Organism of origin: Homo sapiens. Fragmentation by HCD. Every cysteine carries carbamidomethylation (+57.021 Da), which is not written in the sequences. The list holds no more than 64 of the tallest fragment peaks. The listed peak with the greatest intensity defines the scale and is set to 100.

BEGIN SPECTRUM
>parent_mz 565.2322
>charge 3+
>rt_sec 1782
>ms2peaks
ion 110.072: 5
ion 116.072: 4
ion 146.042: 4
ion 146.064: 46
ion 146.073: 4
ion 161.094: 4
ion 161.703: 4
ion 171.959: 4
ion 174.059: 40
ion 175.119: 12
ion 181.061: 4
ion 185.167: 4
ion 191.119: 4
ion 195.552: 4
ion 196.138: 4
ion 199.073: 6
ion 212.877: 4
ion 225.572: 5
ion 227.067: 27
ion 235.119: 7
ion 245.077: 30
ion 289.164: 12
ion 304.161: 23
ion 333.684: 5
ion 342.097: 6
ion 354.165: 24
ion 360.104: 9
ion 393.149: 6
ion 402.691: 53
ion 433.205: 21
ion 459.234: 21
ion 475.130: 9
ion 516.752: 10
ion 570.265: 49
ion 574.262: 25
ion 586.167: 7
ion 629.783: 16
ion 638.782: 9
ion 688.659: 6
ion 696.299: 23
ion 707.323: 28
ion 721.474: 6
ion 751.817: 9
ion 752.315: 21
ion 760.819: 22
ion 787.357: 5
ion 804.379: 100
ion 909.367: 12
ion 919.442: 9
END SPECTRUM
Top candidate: [Acetyl]-MEDEDDLPHHEER (99%)
Modifications: acetylation on the N-terminus; Calculated monoisotopic mass: 1692.6686 Da; Precursor error: +3.7 ppm; Backbone bonds with an ion: 12 of 12; Protein: Phosphatidylinositol 3-kinase regulatory subunit beta (PIK3R2, O00459); Protein's organism: Homo sapiens; Precursor neutral mass: 1692.675 Da
Interpreted peaks: 110.072 = imm(H); 146.064 = a1; 174.059 = b1; 175.119 = y1; 227.067 = internal ED-H2O; 235.119 = internal PH; 245.077 = internal ED; 304.161 = y2; 342.097 = internal DED-H2O; 354.165 = y5++; 360.104 = internal DED; 402.691 = y6++; 433.205 = y3; 459.234 = y7++; 475.130 = internal DEDD; 516.752 = y8++; 570.265 = y4; 574.262 = y9++; 629.783 = y10-H2O++; 638.782 = y10++; 696.299 = y11++; 707.323 = y5; 751.817 = y12-H2O++; 760.819 = y12++; 787.357 = y6-NH3; 804.379 = y6